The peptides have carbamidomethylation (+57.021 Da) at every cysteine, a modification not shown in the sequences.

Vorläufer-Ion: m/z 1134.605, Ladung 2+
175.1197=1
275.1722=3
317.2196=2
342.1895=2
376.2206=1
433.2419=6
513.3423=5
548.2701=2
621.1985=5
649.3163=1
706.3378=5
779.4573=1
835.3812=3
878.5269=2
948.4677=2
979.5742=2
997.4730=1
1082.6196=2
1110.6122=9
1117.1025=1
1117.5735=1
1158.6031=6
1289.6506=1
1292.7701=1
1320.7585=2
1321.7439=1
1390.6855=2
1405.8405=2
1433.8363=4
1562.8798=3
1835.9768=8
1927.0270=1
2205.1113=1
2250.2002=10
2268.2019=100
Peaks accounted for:
y3 +GAK 275.17
y4 +T 376.22
y5 +G 433.24
y6 +D 548.27
y7 +T 649.32
y8 +G 706.34
y9 +E 835.38
y10 +I 948.47
y12 +PL 1158.60
y13 +M 1289.65
y14 +T 1390.69
y19 1927.03
b3 +GQR 342.19
b7 779.46
b8 +V 878.53
b9 +T 979.57
b10 +M 1110.61
b12 +PL 1320.76
b13 +I 1433.84
b14 +E 1562.88
b17 +GTD 1835.98
a10 1082.62
a13 1405.84
p 2268.20
ID: GQRPQLVVTMPLIEGTDGTGAK, probability 99%
Elemental formula: C97H166N28O32S
Theoretical neutral mass: 2267.1944 Da
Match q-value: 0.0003
Protein: Tyrosine--tRNA ligase (tyrS, A0ABY3Z915)
Protein positions: 252-273
Protein's organism: Streptomyces rimosus

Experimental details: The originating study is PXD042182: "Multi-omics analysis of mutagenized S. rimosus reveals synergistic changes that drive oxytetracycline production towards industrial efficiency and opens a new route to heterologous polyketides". This sample is of Streptomyces rimosus subsp. rimosus origin. Conditions of this sample: material: cells. The proteins underwent trypsin digestion. Measured on Q Exactive HF. Where isotope peaks gave a fragment's charge, it was converted to its singly charged m/z.